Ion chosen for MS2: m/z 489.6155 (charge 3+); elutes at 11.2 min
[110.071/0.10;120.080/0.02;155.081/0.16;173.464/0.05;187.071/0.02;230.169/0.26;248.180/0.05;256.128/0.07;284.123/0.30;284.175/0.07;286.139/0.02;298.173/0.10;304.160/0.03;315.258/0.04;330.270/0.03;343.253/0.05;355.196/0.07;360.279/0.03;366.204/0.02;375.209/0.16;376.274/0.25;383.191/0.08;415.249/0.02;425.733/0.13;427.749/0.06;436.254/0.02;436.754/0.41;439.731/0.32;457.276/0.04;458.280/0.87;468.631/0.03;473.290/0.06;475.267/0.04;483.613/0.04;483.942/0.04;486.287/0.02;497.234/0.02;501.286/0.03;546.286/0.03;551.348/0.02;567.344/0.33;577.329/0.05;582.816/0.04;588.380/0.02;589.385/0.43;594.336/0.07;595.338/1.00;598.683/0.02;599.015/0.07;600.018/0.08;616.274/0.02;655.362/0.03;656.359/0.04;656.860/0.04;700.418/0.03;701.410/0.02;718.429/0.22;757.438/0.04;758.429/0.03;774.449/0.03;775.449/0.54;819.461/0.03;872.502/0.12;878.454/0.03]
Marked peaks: 376.274 y1 | 589.385 y3 | 718.429 y4 | 775.449 y5 | 872.502 y6 | 436.754 y6^2 | 343.253 b1 | 458.280 b2 | 595.338 b3 | 298.173 b3^2 | 375.209 b5^2 | 878.454 b6 | 439.731 b6^2 | 546.286 b8^2 | 473.290 y2-NH3 | 700.418 y4-H2O | 757.438 y5-H2O | 758.429 y5-NH3 | 427.749 y6-H2O^2 | 577.329 b3-H2O | 366.204 b5-H2O^2 | 315.258 a1 | 567.344 a3 | 483.613 parent-H2O^3 | 483.942 parent-NH3^3 | 155.081 PG internal | 187.071 GE internal | 284.123 PGE internal | 286.139 GEV internal | 383.191 PGEV internal | 497.234 PGEVN internal | 110.071 H immonium | 230.169 tag ion
Proposed sequence: (tmt)-IDHPGEVNK(tmt)
Chance of being right: 0.99
Modifications: a TMT 6/10/11-plex tag on the N-terminus and a TMT 6/10/11-plex tag on K9
Molecular formula: C59[13C]8H109N15[15N]2O19
Theoretical neutral mass: 1465.8295 Da
Matched intensity: 83%
Cleavages seen: 7 of 8
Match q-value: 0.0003
From protein: Histone-binding protein RBBP4-like N-terminal domain-containing protein (CTHT_0028490, G0S7Q9)
Order taken from the database: V7-N8

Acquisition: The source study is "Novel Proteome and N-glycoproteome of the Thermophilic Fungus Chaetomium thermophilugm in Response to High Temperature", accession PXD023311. The sample was taken from Thermochaetoides thermophila. Sample conditions: strain: CGMCC 3.17990; material: mycelium; medium: CCM medium; time: 3 days growth; temperature: 30, 50 and 55 °C mixed in one TMT set; fraction: 12. The digesting enzyme was trypsin. Fragmentation was carried out by HCD, with Q Exactive Plus as the instrument.